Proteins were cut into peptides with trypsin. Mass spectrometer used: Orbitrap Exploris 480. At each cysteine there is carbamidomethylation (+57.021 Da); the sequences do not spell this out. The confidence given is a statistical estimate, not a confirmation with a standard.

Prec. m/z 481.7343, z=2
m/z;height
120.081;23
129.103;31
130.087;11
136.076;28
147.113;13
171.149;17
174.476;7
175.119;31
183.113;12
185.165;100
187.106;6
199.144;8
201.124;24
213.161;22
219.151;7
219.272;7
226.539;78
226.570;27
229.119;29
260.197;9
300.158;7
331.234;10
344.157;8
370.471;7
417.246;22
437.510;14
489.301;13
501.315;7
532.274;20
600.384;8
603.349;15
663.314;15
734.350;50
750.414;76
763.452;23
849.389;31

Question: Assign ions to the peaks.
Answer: y1 175.119, y3 417.246, y4 532.274, y5 663.314, y6 734.350, b2 229.119, b3 300.158, a2 201.124

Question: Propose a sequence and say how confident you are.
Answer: {"LDAMDLER": "99%"}

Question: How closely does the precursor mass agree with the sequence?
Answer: The m/z should be 481.7342 in theory, so the error is +0.2 ppm.

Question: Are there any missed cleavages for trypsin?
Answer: Count: 0.

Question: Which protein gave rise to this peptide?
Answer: serine--tRNA ligase (DAEQUDRAFT_759986, A0A165LF00, Daedalea quercina), residues 157 to 164; the same sequence is also encoded elsewhere (other genes: 1).

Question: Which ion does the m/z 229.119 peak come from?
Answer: The ion at m/z 229.119 is b2, corresponding to the first 2 residues (LD), charge 1+.